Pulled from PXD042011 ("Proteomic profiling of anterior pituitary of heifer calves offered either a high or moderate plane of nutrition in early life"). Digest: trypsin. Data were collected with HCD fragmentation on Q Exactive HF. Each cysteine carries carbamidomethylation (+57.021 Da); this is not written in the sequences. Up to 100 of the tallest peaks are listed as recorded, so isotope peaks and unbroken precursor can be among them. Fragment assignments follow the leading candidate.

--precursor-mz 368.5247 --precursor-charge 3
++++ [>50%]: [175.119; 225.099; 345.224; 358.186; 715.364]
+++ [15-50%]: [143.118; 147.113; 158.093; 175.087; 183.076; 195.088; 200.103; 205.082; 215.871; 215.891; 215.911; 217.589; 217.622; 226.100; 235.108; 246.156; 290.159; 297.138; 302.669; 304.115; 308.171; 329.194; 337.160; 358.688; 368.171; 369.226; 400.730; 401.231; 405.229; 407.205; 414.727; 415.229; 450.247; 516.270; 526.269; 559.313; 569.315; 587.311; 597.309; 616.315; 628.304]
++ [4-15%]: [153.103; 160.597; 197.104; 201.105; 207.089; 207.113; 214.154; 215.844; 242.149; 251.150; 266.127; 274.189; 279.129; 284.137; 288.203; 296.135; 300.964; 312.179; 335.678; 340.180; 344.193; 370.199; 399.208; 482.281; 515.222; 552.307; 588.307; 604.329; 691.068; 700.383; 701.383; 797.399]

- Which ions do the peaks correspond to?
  [(358.186, "b6++"), (715.364, "b6"), (587.311, "b5"), (450.247, "b4"), (200.103, "b2"), (414.727, "b7++"), (183.076, "b2-NH3"), (415.229, "b7++ 13C"), (516.270, "internal QHLH"), (205.082, "y2"), (559.313, "a5"), (337.160, "b3"), (358.688, "b6++ 13C"), (201.105, "b2 13C")]

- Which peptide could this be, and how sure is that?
  AQHLHQLAAD (confidence 0.99)

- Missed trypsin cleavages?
  It has none.

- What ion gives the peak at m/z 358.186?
  The signal at m/z 358.186 is annotated b6++: the first 6 residues (AQHLHQ), charge 2+.

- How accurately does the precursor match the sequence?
  With a calculated m/z of 368.5246, the error comes to +0.3 ppm.

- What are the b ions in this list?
  b2, b3, b4, b5, b6 and b7.